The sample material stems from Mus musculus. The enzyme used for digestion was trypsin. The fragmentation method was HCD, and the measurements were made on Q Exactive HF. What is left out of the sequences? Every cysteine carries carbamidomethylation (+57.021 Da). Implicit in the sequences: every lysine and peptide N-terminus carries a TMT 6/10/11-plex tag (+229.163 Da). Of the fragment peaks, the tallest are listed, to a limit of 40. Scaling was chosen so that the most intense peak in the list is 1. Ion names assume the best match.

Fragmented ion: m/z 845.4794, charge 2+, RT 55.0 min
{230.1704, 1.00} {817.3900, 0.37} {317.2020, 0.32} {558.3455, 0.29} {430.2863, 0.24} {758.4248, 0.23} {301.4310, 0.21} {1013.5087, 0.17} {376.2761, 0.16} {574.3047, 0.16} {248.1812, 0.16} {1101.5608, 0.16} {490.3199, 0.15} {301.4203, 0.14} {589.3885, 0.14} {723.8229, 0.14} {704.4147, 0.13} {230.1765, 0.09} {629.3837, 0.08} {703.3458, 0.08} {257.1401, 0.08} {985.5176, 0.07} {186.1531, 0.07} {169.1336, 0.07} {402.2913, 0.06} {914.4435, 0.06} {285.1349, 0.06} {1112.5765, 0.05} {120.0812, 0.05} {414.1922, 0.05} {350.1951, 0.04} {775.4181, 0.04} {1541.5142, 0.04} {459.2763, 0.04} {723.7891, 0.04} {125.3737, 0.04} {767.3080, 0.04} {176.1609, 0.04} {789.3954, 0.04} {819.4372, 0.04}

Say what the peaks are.
230.17 = intact tag, 317.20 = b_1, 558.35 = b_3, 430.29 = b_2, 758.42 = b_5, 376.28 = y_1, 1101.56 = b_8, 490.32 = y_2, 589.39 = y_3, 704.41 = y_4, 629.38 = b_4, 402.29 = a_2, 819.44 = y_5

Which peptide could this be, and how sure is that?
#1 SLQAELDDVNK: 0.99

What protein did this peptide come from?
Occludin (Ocln, Q61146), residues 444 to 454.

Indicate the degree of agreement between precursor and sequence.
Computed m/z 845.4748, giving +5.4 ppm error.

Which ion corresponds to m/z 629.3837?
That's b_4 at m/z 629.3837, in other words the first 4 residues (SLQA), charge 1+.

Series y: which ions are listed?
y1, y2, y3, y4 and y5.